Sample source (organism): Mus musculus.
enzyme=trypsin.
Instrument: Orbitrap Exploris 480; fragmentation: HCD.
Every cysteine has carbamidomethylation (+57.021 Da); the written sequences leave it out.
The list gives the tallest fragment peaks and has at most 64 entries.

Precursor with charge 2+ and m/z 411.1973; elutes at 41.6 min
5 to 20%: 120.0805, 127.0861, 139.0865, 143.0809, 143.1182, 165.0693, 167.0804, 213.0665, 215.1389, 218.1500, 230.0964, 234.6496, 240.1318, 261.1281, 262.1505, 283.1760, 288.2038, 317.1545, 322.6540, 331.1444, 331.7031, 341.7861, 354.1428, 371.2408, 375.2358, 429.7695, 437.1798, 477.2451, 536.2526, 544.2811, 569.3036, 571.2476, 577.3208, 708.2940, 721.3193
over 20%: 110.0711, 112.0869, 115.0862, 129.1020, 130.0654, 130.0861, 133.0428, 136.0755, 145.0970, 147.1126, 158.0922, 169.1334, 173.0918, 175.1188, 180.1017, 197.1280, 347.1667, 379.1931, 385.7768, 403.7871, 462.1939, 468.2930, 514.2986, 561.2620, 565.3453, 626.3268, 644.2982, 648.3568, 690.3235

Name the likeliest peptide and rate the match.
{"LM[+15.9949]VDGDR": "90%"}

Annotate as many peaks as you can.
112.0869 imm R-17, 158.0922 y1-17, 175.1188 y1, 197.1280 b2-64, 261.1281 b2, 347.1667 y3, 379.1931 precursor-64^2, 462.1939 y4, 561.2620 y5, 644.2982 y6-64, 708.2940 y6

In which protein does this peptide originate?
Plastin-3 (Pls3, Q99K51), residues 60 to 66.

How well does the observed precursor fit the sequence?
Calculated m/z: 411.1947; error: +6.3 ppm.

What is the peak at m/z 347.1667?
m/z 347.1667 corresponds to y3, i.e. the last 3 residues (GDR), charge 1+.